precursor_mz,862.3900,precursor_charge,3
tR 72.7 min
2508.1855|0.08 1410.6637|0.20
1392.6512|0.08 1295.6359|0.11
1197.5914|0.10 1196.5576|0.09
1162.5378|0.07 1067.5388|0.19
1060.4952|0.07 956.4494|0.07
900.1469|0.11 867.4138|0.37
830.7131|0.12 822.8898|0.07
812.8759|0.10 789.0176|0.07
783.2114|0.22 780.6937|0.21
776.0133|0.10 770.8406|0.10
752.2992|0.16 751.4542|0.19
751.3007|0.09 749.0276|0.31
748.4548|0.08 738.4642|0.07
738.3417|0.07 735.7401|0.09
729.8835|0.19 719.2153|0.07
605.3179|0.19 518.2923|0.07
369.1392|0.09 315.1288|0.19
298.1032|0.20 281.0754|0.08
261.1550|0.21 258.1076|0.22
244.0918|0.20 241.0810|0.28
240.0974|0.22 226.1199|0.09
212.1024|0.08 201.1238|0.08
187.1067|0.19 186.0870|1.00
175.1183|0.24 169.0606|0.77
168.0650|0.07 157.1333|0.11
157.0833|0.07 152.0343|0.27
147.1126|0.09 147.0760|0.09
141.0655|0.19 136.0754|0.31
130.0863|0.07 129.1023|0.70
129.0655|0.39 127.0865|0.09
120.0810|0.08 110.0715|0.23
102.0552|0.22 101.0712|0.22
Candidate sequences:
* GQESSSDQEQVDVESIDFSKENK (very high, 99%)
Modifications: none; Chemical formula: C105H165N29O47; Share of listed intensity explained: 44%; Protein's organism: Homo sapiens; Precursor neutral mass: 2584.148 Da; Order not shown by the fragments: G1-Q2, S4-V11, S15-I16, D17-F18, K20-E21
Peaks accounted for: 147.1126: y1; 261.1550: y2; 518.2923: y4; 605.3179: y5; 867.4138: y7; 1067.5388: y9; 1196.5576: y10; 1295.6359: y11; 1410.6637: y12; 186.0870: b2; 315.1288: b3; 129.1023: y1-H2O; 130.0863: y1-NH3; 1392.6512: y12-H2O; 169.0606: b2-NH3; 298.1032: b3-NH3; 101.0712: immonium Q; 102.0552: immonium E; 120.0810: immonium F

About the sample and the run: This one is from Homo sapiens. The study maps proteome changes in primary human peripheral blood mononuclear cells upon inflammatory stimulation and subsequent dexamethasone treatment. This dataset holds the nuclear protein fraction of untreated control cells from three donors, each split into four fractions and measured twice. The protease used was trypsin. Frag. method: HCD.